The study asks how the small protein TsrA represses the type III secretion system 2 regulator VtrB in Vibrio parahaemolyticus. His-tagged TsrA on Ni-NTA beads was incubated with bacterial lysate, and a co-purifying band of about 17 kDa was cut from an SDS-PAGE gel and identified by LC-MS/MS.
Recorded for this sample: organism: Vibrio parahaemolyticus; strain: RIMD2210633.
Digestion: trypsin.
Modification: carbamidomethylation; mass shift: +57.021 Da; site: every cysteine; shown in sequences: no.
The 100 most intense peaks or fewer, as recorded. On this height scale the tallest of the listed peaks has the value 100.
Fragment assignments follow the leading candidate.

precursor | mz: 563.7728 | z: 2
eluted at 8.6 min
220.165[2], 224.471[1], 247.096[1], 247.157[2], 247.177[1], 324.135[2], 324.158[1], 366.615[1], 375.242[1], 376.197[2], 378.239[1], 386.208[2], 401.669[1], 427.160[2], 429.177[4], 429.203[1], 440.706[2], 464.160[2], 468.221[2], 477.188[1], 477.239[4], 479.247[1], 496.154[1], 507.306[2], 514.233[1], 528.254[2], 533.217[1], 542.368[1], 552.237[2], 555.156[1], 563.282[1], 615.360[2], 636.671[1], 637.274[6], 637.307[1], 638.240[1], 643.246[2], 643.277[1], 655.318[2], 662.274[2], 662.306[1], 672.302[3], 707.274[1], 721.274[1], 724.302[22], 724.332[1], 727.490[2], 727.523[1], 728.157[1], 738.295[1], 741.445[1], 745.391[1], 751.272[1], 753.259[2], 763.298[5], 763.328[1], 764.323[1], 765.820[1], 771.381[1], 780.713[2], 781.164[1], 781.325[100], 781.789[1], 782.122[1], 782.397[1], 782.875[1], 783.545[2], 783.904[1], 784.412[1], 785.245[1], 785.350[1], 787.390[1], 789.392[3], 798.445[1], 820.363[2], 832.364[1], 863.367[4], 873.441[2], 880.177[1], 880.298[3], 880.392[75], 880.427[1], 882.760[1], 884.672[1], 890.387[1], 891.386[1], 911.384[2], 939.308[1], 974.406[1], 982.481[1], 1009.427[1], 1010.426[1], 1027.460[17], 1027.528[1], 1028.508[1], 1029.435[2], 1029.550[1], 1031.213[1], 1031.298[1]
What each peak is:
376.197,y3 +NSR
477.239,y4 +T
637.274,y5 +C
724.302,y6 +S
781.325,y7 +G
880.392,y8 +V
440.706,y8^2+
1027.460,y9 +F
514.233,y9^2+
707.274,y6-NH3
863.367,y8-NH3
1010.426,y9-NH3
Call: VFVGSCTNSR
Certainty: 99%
Mods: only the fixed ones; Precursor mass error: +6.5 ppm; Neutral mass: 1125.531 Da